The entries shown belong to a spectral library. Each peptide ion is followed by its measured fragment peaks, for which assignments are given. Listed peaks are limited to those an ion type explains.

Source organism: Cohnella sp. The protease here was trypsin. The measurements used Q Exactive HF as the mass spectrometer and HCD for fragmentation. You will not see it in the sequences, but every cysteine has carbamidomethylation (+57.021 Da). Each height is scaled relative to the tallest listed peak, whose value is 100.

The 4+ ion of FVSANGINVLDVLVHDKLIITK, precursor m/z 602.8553
BEGIN PEAKS
120.081,100.0 "immonium F"
129.103,17.2 "y_1-H2O"
131.081,14.9 "internal SA-CO"
147.113,22.6 "y_1"
159.076,8.9 "internal SA"
186.124,19.0 "internal NV-CO"
214.119,15.4 "internal NV"
219.149,76.2 "a_2"
247.145,23.7 "b_2"
248.159,27.6 "y_2"
361.245,11.9 "y_3"
484.296,9.3 "y_8^2+"
533.834,12.0 "y_9^2+"
576.281,24.4 "b_6"
590.377,12.4 "y_10^2+"
639.903,9.7 "y_11^2+"
697.424,56.3 "y_12^2+"
753.965,84.1 "y_13^2+"
860.520,52.9 "y_15^2+"
967.593,20.3 "y_8"
END PEAKS
Reliability: confident

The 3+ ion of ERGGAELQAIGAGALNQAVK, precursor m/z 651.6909
BEGIN PEAKS
101.071,41.5 "immonium Q"
102.056,54.9 "a_1"
129.102,62.4 "y_1-H2O"
130.086,28.2 "y_1-NH3"
147.113,39.0 "y_1"
242.149,22.4 "internal AIG"
357.184,22.6 "b_7^2+"
421.212,48.1 "b_8^2+"
448.221,16.5 "b_9-NH3^2+"
456.731,52.1 "b_9^2+"
559.318,23.3 "y_5"
600.273,35.4 "b_6"
672.408,29.8 "y_6"
713.351,27.4 "b_7"
743.432,20.2 "y_7"
800.468,66.8 "y_8"
841.422,27.3 "b_8"
871.495,25.5 "y_9"
912.455,87.9 "b_9"
928.524,100.0 "y_10"
END PEAKS
Reliability: confident

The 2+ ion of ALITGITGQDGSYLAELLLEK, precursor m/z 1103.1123
BEGIN PEAKS
147.112,14.4 "y_1"
185.129,24.4 "b_2"
276.156,16.8 "y_2"
438.273,19.6 "b_5-H2O"
456.283,63.7 "b_5"
502.328,20.0 "y_4"
569.367,26.4 "b_6"
1011.026,18.0 "y_19^2+"
1091.629,19.3 "y_9"
1235.697,23.9 "y_11"
1350.703,28.6 "y_12"
1478.769,21.3 "y_13"
1535.799,68.9 "y_14"
1636.839,100.0 "y_15"
END PEAKS
Reliability: confident

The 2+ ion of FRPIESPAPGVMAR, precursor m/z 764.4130
BEGIN PEAKS
120.082,12.7 "immonium F"
175.120,64.5 "y_1"
246.156,9.1 "y_2"
287.151,78.2 "b_2-NH3"
304.177,85.8 "b_2"
360.171,10.9 "y_3-NH3"
612.823,23.1 "y_12^2+"
630.339,9.3 "y_6"
643.356,21.9 "b_5"
755.889,44.6 "parent-NH3^2+"
798.435,12.8 "y_8"
885.462,30.4 "y_9"
1224.641,100.0 "y_12"
END PEAKS
Reliability: confident

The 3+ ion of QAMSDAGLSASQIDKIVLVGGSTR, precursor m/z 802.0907
BEGIN PEAKS
101.072,14.2 "a_1"
104.053,19.6 "immonium M"
172.108,24.5 "a_2"
200.103,38.1 "b_2"
314.117,28.0 "b_3-NH3"
331.145,17.2 "b_3"
477.242,31.5 "y_5"
505.205,12.3 "a_5"
515.188,30.9 "b_5-H2O"
516.175,26.1 "b_5-NH3"
533.200,59.1 "b_5"
576.313,27.1 "y_6"
644.232,14.3 "b_7-NH3"
689.396,33.5 "y_7"
772.451,15.0 "y_15^2+"
788.466,28.0 "y_8"
796.085,100.0 "parent-H2O^3+"
815.958,47.0 "y_16^2+"
872.503,16.7 "y_17^2+"
901.013,59.6 "y_18^2+"
936.532,47.3 "y_19^2+"
994.048,24.7 "y_20^2+"
1103.083,47.4 "y_22^2+"
END PEAKS
Reliability: confident